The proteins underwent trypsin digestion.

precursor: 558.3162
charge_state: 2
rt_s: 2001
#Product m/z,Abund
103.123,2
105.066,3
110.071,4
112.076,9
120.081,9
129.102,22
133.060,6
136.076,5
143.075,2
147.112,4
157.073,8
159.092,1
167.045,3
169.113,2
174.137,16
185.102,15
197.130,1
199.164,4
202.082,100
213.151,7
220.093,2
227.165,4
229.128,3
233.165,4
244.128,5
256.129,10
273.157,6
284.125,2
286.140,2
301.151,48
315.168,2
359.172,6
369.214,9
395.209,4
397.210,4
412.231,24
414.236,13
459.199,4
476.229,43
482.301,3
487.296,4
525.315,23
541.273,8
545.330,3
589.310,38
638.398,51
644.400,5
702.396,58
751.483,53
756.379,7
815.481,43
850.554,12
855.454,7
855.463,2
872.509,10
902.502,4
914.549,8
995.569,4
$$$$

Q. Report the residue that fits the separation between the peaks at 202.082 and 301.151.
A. The spacing of 99.069 matches valine (V), whose residue mass is 99.068.

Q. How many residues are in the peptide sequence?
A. 10 residues in total.

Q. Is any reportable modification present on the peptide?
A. Yes, as follows: oxidation on M8.

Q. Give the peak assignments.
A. 476.229 y4, 589.310 y5 +L, 702.396 y6 +L, 815.481 y7 +L, 914.549 y8 +V, 202.082 b2 +SN, 301.151 b3 +V, 414.236 b4 +L, 412.231 y4-CH4SO, 459.199 y4-NH3, 525.315 y5-CH4SO, 638.398 y6-CH4SO, 751.483 y7-CH4SO, 850.554 y8-CH4SO, 284.125 b3-NH3, 397.210 b4-NH3, 273.157 a3

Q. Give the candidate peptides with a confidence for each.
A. SNVLLLPM(+15.99)GR, fairly high; alternatively SNVLLLP(+15.99)MGR, very low
The peaks do not settle the modification site.

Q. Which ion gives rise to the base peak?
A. That peak, m/z 202.082, is b2: the first 2 residues (SN), charge 1+.

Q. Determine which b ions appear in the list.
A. b2, b3 and b4.

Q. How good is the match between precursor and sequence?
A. The mass error is +0.9 ppm, as the calculated m/z is 558.3157.

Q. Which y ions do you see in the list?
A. y4, y5, y6, y7 and y8.